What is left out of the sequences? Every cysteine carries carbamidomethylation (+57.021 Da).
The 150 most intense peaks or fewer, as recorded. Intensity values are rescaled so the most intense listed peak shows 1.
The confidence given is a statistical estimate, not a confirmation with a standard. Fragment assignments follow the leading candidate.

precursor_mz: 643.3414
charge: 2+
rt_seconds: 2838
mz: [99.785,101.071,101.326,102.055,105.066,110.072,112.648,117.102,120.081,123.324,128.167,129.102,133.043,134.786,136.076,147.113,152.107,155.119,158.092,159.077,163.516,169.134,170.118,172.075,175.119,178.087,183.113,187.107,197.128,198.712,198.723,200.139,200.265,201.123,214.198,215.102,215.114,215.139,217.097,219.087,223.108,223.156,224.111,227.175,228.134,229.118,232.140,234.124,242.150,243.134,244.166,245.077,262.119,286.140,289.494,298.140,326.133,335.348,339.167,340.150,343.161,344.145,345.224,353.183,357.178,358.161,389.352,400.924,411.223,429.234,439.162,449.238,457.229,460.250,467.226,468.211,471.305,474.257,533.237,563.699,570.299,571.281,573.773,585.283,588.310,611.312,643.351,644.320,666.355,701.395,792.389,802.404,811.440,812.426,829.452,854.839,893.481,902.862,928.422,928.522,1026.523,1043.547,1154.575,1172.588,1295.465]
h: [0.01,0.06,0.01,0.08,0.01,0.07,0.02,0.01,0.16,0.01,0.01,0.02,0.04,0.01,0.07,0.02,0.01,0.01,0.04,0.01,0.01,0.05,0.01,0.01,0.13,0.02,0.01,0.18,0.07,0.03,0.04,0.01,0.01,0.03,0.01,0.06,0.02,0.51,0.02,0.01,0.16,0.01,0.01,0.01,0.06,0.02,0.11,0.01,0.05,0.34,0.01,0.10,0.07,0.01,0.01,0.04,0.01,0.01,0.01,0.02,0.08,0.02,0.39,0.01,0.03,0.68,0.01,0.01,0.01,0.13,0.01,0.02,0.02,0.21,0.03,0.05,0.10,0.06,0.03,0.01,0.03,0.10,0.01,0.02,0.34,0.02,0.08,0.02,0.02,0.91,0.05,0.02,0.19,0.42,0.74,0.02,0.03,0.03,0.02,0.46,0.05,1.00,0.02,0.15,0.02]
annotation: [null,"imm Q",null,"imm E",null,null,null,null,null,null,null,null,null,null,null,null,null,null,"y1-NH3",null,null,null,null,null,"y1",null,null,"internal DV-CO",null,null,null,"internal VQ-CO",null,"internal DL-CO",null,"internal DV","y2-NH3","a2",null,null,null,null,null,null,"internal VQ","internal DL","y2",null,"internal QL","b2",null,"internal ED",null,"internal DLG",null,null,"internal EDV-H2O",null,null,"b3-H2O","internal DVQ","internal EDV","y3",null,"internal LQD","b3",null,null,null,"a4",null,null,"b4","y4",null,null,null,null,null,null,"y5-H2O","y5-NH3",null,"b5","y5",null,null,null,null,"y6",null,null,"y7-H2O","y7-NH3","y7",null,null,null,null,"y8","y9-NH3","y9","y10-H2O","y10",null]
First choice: LEDVQLQDLGR 0.99
Bonds covered: 10 of 10
Precursor neutral mass: 1284.668 Da

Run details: The material is from Schistosoma mansoni. Adult worms perfused from mice at 45 days, fixed in RNAlater, microdissected; sonicated, RapiGest denaturation, reduction/alkylation, trypsin digestion; nano-LC-MS/MS DDA on Q Exactive HF, Orbitrap Fusion (CID/HCD) or Q Exactive (geLC). Experimental condition: material: esophageal fragment; time: adult, 45 days after mouse infection. Protease used: trypsin.